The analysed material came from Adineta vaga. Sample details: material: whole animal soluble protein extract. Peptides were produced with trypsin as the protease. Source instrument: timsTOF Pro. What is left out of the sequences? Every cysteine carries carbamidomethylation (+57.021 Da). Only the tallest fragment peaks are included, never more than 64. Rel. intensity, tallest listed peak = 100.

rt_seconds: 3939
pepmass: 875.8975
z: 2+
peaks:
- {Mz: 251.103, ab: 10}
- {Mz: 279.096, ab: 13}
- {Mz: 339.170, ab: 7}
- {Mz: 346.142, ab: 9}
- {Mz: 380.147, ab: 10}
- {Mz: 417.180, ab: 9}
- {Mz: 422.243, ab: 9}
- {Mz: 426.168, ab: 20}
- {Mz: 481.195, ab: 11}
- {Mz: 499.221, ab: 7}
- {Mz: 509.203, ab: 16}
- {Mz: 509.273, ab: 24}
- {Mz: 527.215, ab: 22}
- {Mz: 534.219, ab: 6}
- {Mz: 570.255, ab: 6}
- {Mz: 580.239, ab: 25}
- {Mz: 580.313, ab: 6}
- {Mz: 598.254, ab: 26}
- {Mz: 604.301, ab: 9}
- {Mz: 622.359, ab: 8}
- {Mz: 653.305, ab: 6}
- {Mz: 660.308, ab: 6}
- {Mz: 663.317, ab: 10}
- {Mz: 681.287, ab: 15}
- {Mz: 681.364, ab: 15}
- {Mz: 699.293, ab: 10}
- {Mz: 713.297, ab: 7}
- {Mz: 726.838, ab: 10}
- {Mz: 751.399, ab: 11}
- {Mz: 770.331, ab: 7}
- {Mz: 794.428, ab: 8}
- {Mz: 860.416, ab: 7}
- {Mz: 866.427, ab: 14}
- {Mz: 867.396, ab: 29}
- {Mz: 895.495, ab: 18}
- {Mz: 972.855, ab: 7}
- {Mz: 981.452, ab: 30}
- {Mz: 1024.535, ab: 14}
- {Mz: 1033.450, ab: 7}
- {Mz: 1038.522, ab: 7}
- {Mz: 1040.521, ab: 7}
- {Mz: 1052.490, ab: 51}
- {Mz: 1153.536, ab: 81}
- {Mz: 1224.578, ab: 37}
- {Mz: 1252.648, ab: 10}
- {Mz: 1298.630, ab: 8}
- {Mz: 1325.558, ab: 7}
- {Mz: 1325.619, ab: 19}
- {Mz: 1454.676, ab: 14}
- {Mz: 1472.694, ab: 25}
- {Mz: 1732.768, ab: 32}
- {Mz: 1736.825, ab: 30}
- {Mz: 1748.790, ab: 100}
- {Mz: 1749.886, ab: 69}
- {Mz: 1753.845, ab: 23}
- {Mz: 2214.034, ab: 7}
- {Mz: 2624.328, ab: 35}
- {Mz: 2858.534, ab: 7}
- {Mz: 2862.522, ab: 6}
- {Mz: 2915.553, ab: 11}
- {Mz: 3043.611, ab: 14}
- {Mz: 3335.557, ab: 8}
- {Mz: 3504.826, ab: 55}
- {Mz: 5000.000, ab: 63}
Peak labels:
y_10	1153.536
y_9	1052.490
y_11	1224.578
y_8	981.452
precursor-NH3 2+	867.396
b_5	598.254
b_5-H2O	580.239
y_13	1472.694
y_4	509.273
b_4	527.215
b_3	426.168
y_12	1325.619
b_4-H2O	509.203
b_6-H2O	681.287
y_13-H2O	1454.676
y_7	866.427
b_2	279.096
y_6	751.399
b_6	699.293
y_12 2+	663.317
a_2	251.103
y_3	422.243
y_5	622.359
a_4	499.221
b_7	770.331
a_5	570.255
Proposed peptide: YDFTATADDELSFQK (99%)
Modifications: none
Chemical formula: C78H111N17O29
Theoretical neutral mass: 1749.7734 Da
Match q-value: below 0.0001
Protein match: Uncharacterized protein (XAT740_LOCUS57283, A0A816FLX7)
Position in protein: 7-21
Precursor neutral mass: 1749.780 Da
Order taken from the database: Y1-D2, F13-K15